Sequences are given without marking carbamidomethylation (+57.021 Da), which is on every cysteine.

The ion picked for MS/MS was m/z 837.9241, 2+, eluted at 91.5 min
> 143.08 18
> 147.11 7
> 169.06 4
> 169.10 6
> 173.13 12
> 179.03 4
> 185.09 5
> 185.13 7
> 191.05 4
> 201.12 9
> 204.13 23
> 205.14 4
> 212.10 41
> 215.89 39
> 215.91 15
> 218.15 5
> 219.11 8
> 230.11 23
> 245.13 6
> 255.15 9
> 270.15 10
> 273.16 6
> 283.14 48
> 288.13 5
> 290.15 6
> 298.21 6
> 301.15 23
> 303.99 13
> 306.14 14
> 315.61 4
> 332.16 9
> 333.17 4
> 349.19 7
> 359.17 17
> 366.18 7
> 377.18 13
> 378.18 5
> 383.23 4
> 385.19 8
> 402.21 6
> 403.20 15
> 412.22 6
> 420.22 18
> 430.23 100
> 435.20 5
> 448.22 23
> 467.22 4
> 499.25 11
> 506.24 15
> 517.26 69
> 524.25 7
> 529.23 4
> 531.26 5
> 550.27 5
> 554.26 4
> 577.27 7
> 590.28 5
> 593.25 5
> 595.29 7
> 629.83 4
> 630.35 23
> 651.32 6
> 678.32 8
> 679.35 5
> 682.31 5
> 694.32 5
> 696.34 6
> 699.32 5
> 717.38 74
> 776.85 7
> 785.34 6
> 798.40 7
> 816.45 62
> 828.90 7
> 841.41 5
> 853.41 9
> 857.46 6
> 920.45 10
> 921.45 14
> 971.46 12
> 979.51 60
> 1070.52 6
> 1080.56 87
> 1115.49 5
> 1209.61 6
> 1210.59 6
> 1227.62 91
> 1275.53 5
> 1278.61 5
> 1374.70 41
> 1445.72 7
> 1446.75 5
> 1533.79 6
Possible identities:
1. AASAFFTYVSLSPEGK | 99%
Modified residues: none
Elemental formula: C78H115N17O24
Monoisotopic mass: 1673.8301 Da
Precursor error: +2.1 ppm
Bonds covered: 14 of 15
Protein: palmitoyl-CoA hydrolase (ACOT7, A0AAA9SWP3)
Protein's organism: Bos taurus
Observed mass: 1673.834 Da
Order not fixed by the main ion series: none
Fragment annotation:
- y1, 147.11
- y2, 204.13
- y3, 333.17
- y4, 430.23
- y5, 517.26
- y6, 630.35
- y7, 717.38
- y8, 816.45
- y9, 979.51
- y10, 1080.56
- y11, 1227.62
- y12, 1374.70
- y13, 1445.72
- b2, 143.08
- b3, 230.11
- b4, 301.15
- b5, 448.22
- b6, 595.29
- b7, 696.34
- y4-H2O, 412.22
- y5-H2O, 499.25
- y11-H2O, 1209.61
- y11-NH3, 1210.59
- b3-H2O, 212.10
- b4-H2O, 283.14
- b6-H2O, 577.27
- b7-H2O, 678.32
- a4, 273.16
- a5, 420.22
- int(SL-CO), 173.13
- int(SP), 185.09
- int(SL), 201.12
- int(AF), 219.11
- int(SAF), 306.14
- int(AFF), 366.18
- int(ASAF), 377.18
- y2 13C, 205.14

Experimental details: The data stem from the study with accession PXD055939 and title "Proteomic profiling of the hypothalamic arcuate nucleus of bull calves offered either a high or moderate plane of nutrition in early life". Source organism: Bos taurus. The sample: material: hypothalamic arcuate nucleus. The peptides come from proteins digested with trypsin. The instrument was Q Exactive HF, and the fragmentation method was HCD.